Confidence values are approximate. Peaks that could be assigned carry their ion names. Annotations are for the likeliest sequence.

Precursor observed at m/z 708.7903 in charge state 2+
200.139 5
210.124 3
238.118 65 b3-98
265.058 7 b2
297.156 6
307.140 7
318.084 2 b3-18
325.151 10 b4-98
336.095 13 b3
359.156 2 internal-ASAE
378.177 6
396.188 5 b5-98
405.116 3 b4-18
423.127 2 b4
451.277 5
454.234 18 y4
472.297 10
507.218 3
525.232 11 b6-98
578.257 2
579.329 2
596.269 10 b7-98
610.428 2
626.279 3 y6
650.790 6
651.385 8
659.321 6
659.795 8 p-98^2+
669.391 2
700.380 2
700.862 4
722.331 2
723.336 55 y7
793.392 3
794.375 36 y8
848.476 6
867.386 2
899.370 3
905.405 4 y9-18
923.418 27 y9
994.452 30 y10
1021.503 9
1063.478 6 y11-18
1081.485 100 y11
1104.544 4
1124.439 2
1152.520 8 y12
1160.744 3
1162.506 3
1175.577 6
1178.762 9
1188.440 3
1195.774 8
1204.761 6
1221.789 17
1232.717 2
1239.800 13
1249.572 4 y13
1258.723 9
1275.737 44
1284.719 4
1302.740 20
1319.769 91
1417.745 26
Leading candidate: S[+79.9663]PASAEAPGDSGER[+6.0201] [99%]
Modifications: phosphorylation on S1 and a heavy SILAC label on R14 | Chemical formula: C46[13C]6H84N17O27P | Monoisotopic mass: 1415.5661 Da | Precursor error: -0.1 ppm | Protein: Zinc finger protein 511 (ZNF511, Q8NB15) | Taxon: Homo sapiens | Neutral mass: 1415.566 Da | Stretches of unproven order: G9-D10, S11-R14

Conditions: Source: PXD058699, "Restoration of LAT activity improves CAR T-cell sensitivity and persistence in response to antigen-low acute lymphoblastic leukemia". This sample is of Homo sapiens origin. Digested with trypsin. MS used: Q Exactive HF-X. Processing: isotope clusters collapsed and converted to charge 1; other peaks left as measured.